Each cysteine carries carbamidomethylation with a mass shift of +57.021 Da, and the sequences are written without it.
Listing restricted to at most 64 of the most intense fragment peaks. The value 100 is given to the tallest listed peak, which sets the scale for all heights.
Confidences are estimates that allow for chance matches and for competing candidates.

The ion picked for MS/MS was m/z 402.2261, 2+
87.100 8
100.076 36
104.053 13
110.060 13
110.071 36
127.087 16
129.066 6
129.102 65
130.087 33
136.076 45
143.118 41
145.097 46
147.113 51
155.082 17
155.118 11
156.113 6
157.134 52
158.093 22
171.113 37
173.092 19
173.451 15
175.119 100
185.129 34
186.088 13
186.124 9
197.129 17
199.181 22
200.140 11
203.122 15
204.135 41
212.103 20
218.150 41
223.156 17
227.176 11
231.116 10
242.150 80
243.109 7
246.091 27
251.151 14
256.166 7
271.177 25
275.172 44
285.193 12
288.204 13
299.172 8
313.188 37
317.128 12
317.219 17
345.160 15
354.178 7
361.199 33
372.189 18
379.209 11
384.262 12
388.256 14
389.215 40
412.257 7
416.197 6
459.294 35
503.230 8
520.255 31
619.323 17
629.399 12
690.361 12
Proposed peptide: IAVMNAGK
Conf.: 0.99
Modifications: none
Precursor error: +0.7 ppm
Intensity explained: 33%
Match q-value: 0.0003
Protein's organism: Fusobacterium nucleatum
Precursor neutral mass: 802.438 Da
Peak assignments: 104.05 [M immonium]; 129.10 [y1-H2O]; 130.09 [y1-NH3]; 147.11 [y1]; 157.13 [a2]; 185.13 [b2]; 186.12 [y2-H2O]; 204.14 [y2]; 243.11 [int(NAG)]; 275.17 [y3]; 317.13 [int(MNA)]; 345.16 [int(VMN)]; 372.19 [y4-NH3]; 389.22 [y4]; 416.20 [int(AVMN)]; 503.23 [y5-NH3]; 520.26 [y5]; 619.32 [y6]; 690.36 [y7]
Probably co-isolated: ATGIAAVAK/2 at m/z 401.24, with 173.09 [b2]; 218.15 [y2]; 317.22 [y3]; 388.26 [y4]; 459.29 [y5]; 629.40 [y7]

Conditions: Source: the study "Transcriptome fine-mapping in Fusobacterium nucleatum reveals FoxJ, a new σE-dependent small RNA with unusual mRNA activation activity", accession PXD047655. The specimen is from Fusobacterium nucleatum subsp. nucleatum ATCC 23726. Recorded for this sample: strain: ATCC 23726; material: cells; genome: NZ_CP028109.1. Digestion enzyme: trypsin. These are HCD spectra acquired on Orbitrap Fusion.